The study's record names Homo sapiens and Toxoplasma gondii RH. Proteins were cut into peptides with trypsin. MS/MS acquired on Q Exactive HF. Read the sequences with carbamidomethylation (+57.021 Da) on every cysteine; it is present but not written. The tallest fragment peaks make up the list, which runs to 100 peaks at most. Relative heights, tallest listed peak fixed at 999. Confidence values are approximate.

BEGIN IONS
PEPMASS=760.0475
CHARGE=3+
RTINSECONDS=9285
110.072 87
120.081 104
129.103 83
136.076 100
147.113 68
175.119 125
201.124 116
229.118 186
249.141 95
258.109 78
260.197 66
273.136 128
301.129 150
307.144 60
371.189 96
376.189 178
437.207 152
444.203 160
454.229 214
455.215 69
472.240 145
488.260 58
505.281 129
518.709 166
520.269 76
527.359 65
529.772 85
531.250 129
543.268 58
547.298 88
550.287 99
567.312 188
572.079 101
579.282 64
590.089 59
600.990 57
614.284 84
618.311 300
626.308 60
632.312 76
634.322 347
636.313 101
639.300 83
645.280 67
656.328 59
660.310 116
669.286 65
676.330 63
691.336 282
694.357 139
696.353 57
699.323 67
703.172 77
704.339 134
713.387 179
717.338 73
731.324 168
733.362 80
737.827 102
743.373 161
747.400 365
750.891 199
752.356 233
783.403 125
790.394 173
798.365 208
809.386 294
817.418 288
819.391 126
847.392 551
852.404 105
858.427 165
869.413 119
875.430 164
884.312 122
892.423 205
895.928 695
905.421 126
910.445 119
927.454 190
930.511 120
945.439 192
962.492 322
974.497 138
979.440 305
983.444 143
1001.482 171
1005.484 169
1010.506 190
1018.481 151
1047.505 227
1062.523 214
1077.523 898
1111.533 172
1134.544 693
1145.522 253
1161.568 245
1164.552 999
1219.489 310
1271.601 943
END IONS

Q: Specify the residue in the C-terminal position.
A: That is lysine (K).

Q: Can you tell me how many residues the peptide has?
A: A total of 21 residues.

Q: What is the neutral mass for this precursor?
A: 2277.121 Da, which is the difference m/z − 1.00728 multiplied by 3.

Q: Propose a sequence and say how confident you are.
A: QEITIQSSGGLSDSQIEQMVK
Confidence: 99%

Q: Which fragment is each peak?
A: 1164.552 -> y10; 1077.523 -> y9; 847.392 -> y16^2; 747.400 -> y6; 634.322 -> y5; 962.492 -> y8; 454.229 -> b4-H2O; 927.454 -> b9-NH3; 567.312 -> b5-H2O; 713.387 -> b6; 1001.482 -> b10; 858.427 -> y7-NH3; 472.240 -> b4; 505.281 -> y4; 783.403 -> b7-NH3; 371.189 -> b3; 129.103 -> y1-H2O; 258.109 -> b2; 455.215 -> b4-NH3; 147.113 -> y1; 488.260 -> y4-NH3; 696.353 -> y13^2

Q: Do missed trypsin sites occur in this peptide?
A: None.

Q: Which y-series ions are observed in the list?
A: y1, y4, y5, y6, y8, y9, y10, y13 and y16.

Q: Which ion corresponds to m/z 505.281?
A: m/z 505.281 is y4: the last 4 residues (QMVK), charge 1+.